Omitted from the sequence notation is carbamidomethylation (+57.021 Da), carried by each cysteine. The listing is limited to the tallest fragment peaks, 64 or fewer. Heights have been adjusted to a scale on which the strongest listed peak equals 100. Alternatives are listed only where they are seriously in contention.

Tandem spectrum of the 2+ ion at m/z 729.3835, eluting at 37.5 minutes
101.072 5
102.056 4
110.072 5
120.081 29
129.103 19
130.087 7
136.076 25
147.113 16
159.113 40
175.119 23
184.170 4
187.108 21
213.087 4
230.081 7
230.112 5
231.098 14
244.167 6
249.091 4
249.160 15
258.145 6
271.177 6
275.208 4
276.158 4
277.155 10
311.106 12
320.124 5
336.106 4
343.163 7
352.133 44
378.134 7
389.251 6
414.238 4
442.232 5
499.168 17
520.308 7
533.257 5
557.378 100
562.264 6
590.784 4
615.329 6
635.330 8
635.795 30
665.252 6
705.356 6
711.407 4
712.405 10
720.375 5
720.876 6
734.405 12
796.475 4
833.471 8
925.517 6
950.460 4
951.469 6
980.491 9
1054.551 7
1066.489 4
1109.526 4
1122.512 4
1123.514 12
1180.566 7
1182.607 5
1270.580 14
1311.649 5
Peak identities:
147.113  y1+
276.158  y2+
533.257  y4+
615.329  y10++
796.475  b7+
925.517  b8+
1054.551  b9+
1182.607  b10+
1311.649  b11+
129.103  y1-H2O+
130.087  y1-NH3+
258.145  y2-H2O+
720.375  prec-H2O++
720.876  prec-NH3++
101.072  Q immonium
102.056  E immonium
Top candidate: IDRLNALEEQEK
Confidence in the match: 90%
Close rivals: none found
Modifications: none | Chemical formula: C61H104N18O23 | Calculated monoisotopic mass: 1456.7522 Da | Precursor error: +0.2 ppm | Share of listed intensity explained: 16% | Organism: Ectocarpus siliculosus

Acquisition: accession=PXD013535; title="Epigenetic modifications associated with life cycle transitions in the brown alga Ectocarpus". Source organism: Ectocarpus siliculosus. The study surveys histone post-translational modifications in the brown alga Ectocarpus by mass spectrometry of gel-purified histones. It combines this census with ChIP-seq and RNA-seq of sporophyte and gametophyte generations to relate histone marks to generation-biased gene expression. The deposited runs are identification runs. The sample: strain: Ec32; material: histones from isolated nuclei; extract: acid-extracted histones, SDS-PAGE gel band, protease digest. Enzymatic digestion was performed using trypsin. The peptide ions were fragmented by HCD; the mass spectrometer was Q Exactive HF-X.